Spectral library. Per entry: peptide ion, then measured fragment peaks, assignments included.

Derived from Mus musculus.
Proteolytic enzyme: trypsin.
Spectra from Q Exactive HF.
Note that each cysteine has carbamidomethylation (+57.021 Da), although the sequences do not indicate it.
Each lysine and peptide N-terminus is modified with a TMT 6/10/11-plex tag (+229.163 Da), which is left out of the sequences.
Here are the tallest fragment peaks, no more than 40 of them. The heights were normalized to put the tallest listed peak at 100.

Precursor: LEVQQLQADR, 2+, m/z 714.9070
101.072;18.5 (immonium Q)
102.056;7.6 (immonium E)
110.072;10.7
112.087;6.7 (immonium R-17)
115.087;6.8
116.071;6.6
120.081;13.2
143.082;7.9
145.097;6.4
158.093;11.4 (y1-17)
171.077;12.5
173.150;8.3
175.119;53.8 (y1)
176.160;8.3
186.153;6.2
188.160;9.8
226.119;6.5
230.170;100.0 (intact tag)
288.204;10.4
315.260;14.4 (a1)
343.254;16.3 (b1)
358.229;12.2
376.276;15.4
444.303;8.1 (a2)
472.298;33.3 (b2)
476.803;11.7
487.309;9.4
515.304;10.3
528.299;10.4
543.310;7.9
571.367;19.2 (b3)
572.325;8.3
614.347;9.5
699.426;22.6 (b4)
827.484;19.0 (b5)
957.511;9.6 (y8)
1086.557;10.6 (y9)
1270.674;9.3
1271.676;21.1
1273.687;12.8
Chance of being right: 99%

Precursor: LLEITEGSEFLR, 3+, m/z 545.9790
102.056;25.7 (immonium E)
120.081;22.0 (immonium F)
133.086;5.0
158.093;5.9 (y1-17)
175.119;25.0 (y1)
187.108;14.0
203.103;6.9
215.128;6.2
217.082;5.1 (int(SE))
230.171;32.5 (intact tag)
233.165;5.8
256.093;6.4
258.146;7.3
271.177;5.9 (y2-17)
288.204;7.0 (y2)
300.192;8.4
315.260;10.8 (a1)
328.187;9.2
343.255;34.0 (b1)
376.276;33.2
435.272;15.1 (y3)
456.339;37.9 (b2)
523.345;12.8
557.387;17.1 (a3)
562.353;7.4
563.360;8.9
564.314;5.7 (y4)
584.379;5.3
585.382;100.0 (b3)
620.326;6.5
651.348;7.8 (y5)
662.372;5.3
691.356;10.1
698.467;13.1 (b4)
708.369;33.9 (y6)
733.411;7.1
781.503;9.3 (b5-18)
819.401;5.8 (y7-18)
837.412;13.0 (y7)
938.460;6.8 (y8)
Chance of being right: 99%